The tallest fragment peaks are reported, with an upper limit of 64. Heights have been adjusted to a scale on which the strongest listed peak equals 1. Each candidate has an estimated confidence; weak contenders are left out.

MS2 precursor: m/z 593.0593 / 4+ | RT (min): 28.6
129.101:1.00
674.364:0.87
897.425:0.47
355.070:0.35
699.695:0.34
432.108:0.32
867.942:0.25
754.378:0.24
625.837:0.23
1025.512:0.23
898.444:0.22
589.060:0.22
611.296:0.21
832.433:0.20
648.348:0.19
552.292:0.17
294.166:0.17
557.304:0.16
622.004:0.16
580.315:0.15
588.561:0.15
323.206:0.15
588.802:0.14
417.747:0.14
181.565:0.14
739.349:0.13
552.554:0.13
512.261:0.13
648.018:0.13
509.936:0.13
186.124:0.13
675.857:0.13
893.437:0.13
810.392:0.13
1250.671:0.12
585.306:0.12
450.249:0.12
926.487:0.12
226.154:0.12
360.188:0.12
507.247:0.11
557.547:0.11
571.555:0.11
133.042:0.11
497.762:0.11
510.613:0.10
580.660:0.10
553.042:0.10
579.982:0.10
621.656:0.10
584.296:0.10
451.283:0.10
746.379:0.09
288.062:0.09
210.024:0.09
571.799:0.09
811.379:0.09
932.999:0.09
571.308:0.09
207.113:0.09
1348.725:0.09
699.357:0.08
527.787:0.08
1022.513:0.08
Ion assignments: y11++ at 674.364; y7 at 897.425; y18+++ at 699.695; y15++ at 867.942; y12++ at 754.378; y10++ at 625.837; y8 at 1025.512; y4 at 611.296; y14++ at 832.433; precursor-H2O++++ at 588.561; PPK internal at 323.206; precursor-NH3++++ at 588.802; y5 at 739.349; y6 at 810.392; y10 at 1250.671; b4 at 360.188; imm(C(cam)) at 133.042; y16+++ at 621.656; b8-NH3 at 746.379; b10 at 1022.513
Possible identities:
1) SGKSFKAGVC[+57.0215]PPKKSAQC[+57.0215]LRY: confident
Modifications: carbamidomethylation on C10 and carbamidomethylation on C18
Calculated mass: 2368.2144 Da
Error: -2.7 ppm
Backbone bonds with an ion: 13 of 20
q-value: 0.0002
Protein: Antileukoproteinase (SLPI, P03973)
Protein positions: 26-46
Order not shown by the fragments: S1-K3, G8-V9, P12-K13, C18-Y21

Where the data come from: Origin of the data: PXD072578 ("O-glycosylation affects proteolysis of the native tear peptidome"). organism=Homo sapiens. Sample details: material: tear fluid; extract: endogenous peptides (10 kDa filtrate). Prep note: protease digestion skipped. The spectra come from Orbitrap Eclipse, and fragmentation was by HCD.